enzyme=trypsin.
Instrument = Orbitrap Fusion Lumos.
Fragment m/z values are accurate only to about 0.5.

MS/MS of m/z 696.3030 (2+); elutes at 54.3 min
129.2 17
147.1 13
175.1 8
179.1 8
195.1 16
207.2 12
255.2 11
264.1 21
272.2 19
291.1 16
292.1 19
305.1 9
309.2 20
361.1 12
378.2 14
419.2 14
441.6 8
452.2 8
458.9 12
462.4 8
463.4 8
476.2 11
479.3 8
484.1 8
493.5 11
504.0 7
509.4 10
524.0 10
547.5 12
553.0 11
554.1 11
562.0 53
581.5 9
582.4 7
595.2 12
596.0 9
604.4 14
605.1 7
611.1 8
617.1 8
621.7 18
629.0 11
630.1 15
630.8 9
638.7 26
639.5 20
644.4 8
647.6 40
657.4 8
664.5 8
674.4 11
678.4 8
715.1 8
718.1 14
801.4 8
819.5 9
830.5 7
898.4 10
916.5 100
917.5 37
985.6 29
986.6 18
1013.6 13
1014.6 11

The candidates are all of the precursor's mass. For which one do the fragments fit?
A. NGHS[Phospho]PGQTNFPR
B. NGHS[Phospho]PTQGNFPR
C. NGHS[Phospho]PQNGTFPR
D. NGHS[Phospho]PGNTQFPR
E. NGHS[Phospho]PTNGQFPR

E.

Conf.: almost certain, 99%
Peak identities: y1 (175.1) | y2 (272.2) | y3 (419.2) | y5 (604.4) | y7 (819.5) | y8 (916.5) | y8²⁺ (458.9) | y10²⁺ (611.1) | b3 (309.2) | b4 (476.2) | b6 (674.4) | y2-NH3 (255.2) | y7-H2O (801.4) | y9-H3PO4 (985.6) | y10-H3PO4²⁺ (562.0) | b3-H2O (291.1) | b3-NH3 (292.1) | b4-H3PO4 (378.2) | prec-H3PO4²⁺ (647.6) | y8 isotope (917.5) | y9-H3PO4 isotope (986.6)